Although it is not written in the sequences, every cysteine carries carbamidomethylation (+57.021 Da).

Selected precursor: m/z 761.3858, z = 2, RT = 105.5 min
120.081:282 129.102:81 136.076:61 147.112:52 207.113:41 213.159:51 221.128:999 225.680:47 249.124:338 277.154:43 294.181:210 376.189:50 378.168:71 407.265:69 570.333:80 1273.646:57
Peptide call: TFEAQDFLYIFK (99%)
Monoisotopic mass: 1520.7551 Da
Backbone bonds with an ion: 6 of 11
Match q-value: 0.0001
Organism: Solanum lycopersicum
Stretches of unproven order: T1-F2, A4-L8
Peak identities: 221.128 = a2, 249.124 = b2, 120.081 = immonium F, 294.181 = y2, 129.102 = y1-H2O, 570.333 = y4, 378.168 = b3, 407.265 = y3, 136.076 = immonium Y, 1273.646 = y10, 147.112 = y1, 376.189 = internal DFL, 277.154 = y2-NH3

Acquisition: In terms of species, the sample is from Solanum lycopersicum. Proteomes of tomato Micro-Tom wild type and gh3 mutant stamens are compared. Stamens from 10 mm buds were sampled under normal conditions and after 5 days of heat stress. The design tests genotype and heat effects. The protease here was trypsin. The data come from Q Exactive.